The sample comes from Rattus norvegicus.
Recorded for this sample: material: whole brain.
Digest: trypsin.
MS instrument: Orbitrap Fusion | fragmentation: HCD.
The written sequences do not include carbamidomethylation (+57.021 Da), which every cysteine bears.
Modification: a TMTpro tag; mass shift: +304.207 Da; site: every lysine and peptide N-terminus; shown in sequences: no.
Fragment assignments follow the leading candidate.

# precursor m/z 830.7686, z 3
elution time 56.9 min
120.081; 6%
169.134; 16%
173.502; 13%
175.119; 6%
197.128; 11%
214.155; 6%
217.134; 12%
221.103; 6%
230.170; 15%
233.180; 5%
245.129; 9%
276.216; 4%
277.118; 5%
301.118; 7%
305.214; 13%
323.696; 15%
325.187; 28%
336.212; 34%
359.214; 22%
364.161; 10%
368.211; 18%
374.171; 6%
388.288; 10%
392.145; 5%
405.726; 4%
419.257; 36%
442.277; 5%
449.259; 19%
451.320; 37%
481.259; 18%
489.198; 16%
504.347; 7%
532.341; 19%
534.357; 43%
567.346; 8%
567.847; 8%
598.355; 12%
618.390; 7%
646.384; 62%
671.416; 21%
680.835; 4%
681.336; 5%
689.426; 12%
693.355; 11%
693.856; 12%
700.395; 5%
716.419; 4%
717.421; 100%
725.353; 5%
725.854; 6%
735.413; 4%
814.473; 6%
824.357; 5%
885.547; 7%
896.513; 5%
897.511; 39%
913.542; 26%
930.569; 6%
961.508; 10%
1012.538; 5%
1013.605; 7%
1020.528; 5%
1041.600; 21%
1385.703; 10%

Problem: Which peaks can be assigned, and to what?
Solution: 451.32 y1 +K, 598.36 y2 +M[+15.9949], 735.41 y3 +H, 368.21 y3++, 961.51 y5 +PE, 481.26 y5++, 725.35 y9++, 419.26 b1 +N, 532.34 b2 +L, 646.38 b3 +N, 717.42 b4 +A, 814.47 b5 +P, 913.54 b6 +V, 1041.60 b7 +Q, 534.36 y2-CH4SO, 671.42 y3-CH4SO, 336.21 y3-CH4SO++, 897.51 y5-CH4SO, 449.26 y5-CH4SO++, 1012.54 y6-CH4SO, 1385.70 y9-CH4SO, 693.36 y9-CH4SO++, 700.40 b4-NH3, 896.51 b6-NH3, 504.35 a2, 618.39 a3, 689.43 a4, 885.55 a6, 1013.61 a7, 169.13 PV-CO internal, 197.13 PV internal, 217.13 PF-CO internal, 245.13 PF internal, 277.12 FE internal, 325.19 PVQ internal, 364.16 PEH internal, 374.17 PFE internal, 392.15 FED internal, 489.20 PFED internal, 120.08 immonium F, 305.21 intact tag, 693.86 y9-CH4SO++ isotope, 725.85 y9++ isotope

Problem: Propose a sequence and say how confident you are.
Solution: NLNAPVQPFEDPEHM[+15.9949]K
Reliability: confident, 99%